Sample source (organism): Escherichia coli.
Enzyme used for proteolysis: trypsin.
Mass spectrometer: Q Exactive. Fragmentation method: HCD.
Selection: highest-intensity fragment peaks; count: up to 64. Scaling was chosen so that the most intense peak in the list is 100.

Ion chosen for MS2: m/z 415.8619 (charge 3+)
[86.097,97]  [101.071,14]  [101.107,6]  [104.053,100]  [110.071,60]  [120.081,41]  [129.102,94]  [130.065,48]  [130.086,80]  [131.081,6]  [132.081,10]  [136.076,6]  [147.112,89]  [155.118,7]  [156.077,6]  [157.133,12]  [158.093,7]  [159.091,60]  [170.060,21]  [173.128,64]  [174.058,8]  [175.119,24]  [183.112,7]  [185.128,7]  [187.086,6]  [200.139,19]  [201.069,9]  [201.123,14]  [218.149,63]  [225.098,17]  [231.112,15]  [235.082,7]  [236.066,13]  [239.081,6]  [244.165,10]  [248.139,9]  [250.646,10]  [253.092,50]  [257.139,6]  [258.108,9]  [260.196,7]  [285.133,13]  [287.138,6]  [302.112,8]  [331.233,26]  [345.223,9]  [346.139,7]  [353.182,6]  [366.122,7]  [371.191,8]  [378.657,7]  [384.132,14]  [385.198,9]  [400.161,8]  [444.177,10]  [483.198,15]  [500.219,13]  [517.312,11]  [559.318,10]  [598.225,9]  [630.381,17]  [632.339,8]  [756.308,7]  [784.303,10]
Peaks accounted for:
mz,ion
86.097,imm. L/I
101.107,imm. K
104.053,imm. M
110.071,imm. H
129.102,y1-H2O+
130.086,y1-NH3+
147.112,y1+
157.133,internal LA-CO
159.091,imm. W
185.128,internal LA
200.139,y2-H2O+
201.123,y2-NH3+
218.149,y2+
225.098,internal DH-CO
250.646,y4-NH3++
253.092,internal DH
302.112,internal DW
331.233,y3+
366.122,b3-H2O+
384.132,b3+
483.198,b4+
517.312,y4+
632.339,y5+
Sequence: MDHVMDWLAK (likely)
Neutral mass: 1244.564 Da